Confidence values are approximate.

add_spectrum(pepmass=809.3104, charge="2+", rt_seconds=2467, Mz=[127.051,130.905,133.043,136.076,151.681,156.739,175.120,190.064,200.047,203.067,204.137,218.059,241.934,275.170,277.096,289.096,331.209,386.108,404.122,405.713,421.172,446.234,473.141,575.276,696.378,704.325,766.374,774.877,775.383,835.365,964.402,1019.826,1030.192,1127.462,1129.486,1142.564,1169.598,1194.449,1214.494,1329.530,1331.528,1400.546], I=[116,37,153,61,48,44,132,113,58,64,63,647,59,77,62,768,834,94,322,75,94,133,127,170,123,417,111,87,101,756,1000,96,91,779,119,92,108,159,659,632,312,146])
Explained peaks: [(133.043, "a1"), (136.076, "Imm-Y"), (175.120, "y1"), (190.064, "a2"), (200.047, "b2-H2O"), (203.067, "int(DS)"), (218.059, "b2"), (289.096, "b3"), (331.209, "y3"), (386.108, "b4-H2O"), (404.122, "b4"), (446.234, "y4"), (473.141, "b5-H2O"), (575.276, "y5"), (704.325, "y6"), (835.365, "y7"), (964.402, "y8"), (1127.462, "y9"), (1214.494, "y10"), (1329.530, "y11"), (1400.546, "y12")]
Likeliest peptide: C[Carbamidomethyl]GADSYEMEEDGVR
Assignment confidence: almost certain
PTMs: carbamidomethylation on C1
Molecular formula: C63H96N18O28S2
Monoisotopic mass: 1616.6083 Da
Precursor error: -1.3 ppm
Explained intensity: 80%
Bond coverage: 11 of 13
Organism: Homo sapiens

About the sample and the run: This sample is of Homo sapiens origin. Experimental condition: material: cells; treatment: EGF; extract: EGFR immunoprecipitate; method: AP-MS, Q Exactive. Fragmented by HCD.